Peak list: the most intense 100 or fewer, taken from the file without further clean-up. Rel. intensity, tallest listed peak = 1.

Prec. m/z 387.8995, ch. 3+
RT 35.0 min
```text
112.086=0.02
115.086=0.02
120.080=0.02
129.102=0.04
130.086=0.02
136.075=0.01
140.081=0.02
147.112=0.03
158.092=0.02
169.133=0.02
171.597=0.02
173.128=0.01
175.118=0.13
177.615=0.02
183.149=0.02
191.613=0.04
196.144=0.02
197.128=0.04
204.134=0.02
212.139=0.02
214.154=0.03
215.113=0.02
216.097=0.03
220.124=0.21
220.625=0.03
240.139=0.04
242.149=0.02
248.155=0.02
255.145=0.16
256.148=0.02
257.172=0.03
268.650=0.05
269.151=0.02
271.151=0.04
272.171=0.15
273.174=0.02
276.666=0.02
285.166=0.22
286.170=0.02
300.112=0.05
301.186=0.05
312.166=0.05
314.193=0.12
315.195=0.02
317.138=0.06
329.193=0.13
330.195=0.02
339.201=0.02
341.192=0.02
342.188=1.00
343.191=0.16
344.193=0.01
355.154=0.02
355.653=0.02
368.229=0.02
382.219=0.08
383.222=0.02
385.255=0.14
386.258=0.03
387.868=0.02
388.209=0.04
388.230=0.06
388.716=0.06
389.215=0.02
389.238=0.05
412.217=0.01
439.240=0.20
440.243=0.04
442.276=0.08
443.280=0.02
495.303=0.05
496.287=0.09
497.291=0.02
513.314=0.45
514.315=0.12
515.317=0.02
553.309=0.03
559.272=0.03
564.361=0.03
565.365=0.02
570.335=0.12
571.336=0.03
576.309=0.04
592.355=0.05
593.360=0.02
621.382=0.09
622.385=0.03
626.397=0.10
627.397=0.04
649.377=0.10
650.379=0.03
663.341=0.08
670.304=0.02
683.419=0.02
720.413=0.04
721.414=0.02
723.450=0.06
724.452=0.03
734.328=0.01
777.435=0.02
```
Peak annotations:
- 112.086: imm R-NH3
- 158.092: y1-NH3
- 171.597: b3++
- 175.118: y1
- 214.154: int. LQ-CO
- 220.124: b4++
- 220.625: b4++ isotope
- 242.149: int. LQ
- 255.145: y2-NH3
- 256.148: y2-NH3 isotope
- 268.650: b5++
- 269.151: b5++ isotope
- 271.151: b2
- 272.171: y2
- 273.174: y2 isotope
- 314.193: a3
- 315.195: a3 isotope
- 339.201: int. PLQ
- 342.188: b3
- 343.191: b3 isotope
- 344.193: b3 2nd isotope
- 368.229: y3-NH3
- 382.219: precursor-NH3+++
- 385.255: y3
- 386.258: y3 isotope
- 439.240: b4
- 440.243: b4 isotope
- 495.303: y4-H2O
- 496.287: y4-NH3
- 497.291: y4-NH3 isotope
- 513.314: y4
- 514.315: y4 isotope
- 515.317: y4 2nd isotope
- 621.382: a6
- 622.385: a6 isotope
- 626.397: y5
- 627.397: y5 isotope
- 649.377: b6
- 650.379: b6 isotope
- 723.450: y6
- 724.452: y6 isotope
- 777.435: b7
Candidate: (+57.02)-RGAPPLQLPR
Posterior probability: 70%
Alternatives: something else, 30%
Observed mass: 1160.677 Da

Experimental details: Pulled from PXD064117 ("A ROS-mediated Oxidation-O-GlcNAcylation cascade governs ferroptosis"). Sample: Homo sapiens. Sample details: material: immunoprecipitated FOXK2 protein; extract: FOXK2 immunoprecipitation, S-Trap digest. enzyme=trypsin. Spectra were recorded on Orbitrap Fusion Lumos using HCD fragmentation.